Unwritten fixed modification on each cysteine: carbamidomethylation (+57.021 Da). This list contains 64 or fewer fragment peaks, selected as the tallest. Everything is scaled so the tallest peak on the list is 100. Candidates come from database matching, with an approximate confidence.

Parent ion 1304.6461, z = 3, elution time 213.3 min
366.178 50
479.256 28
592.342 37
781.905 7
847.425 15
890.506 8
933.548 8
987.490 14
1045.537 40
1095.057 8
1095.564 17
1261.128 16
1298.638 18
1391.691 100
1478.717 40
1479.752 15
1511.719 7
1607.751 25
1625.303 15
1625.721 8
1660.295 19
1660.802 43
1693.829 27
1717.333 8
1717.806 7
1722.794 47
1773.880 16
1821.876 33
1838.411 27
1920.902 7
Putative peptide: VHELIANLSADRQDMPSIVVDESPMDDQGIIALYR at M+1 (confidence 0.25)
Neutral mass: 3910.916 Da (M+1 peak)
Fragment assignments: 366.18 is b3; 479.26 is b4; 592.34 is b5; 781.91 is b14++; 847.43 is b15++; 890.51 is b8; 933.55 is y8; 987.49 is b18-NH3++; 1045.54 is b19++; 1095.06 is b20++; 1095.56 is b20++ isotope; 1298.64 is precursor-NH3+++; 1391.69 is y12; 1478.72 is y13; 1607.75 is y14; 1660.30 is y30++; 1660.80 is y30++ isotope; 1693.83 is b15; 1722.79 is y15; 1773.88 is b16-NH3; 1821.88 is y16; 1920.90 is y17

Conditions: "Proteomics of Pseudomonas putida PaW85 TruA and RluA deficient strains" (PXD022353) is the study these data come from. Sample organism: Pseudomonas putida KT2440. Experimental condition: strain: PaW85 (KT2440 isogenic); material: whole cells; genotype: wild type; medium: M9 glucose + casamino acids; time: mid-log phase. Proteins were digested with trypsin. Note that the instrument was LTQ Orbitrap XL.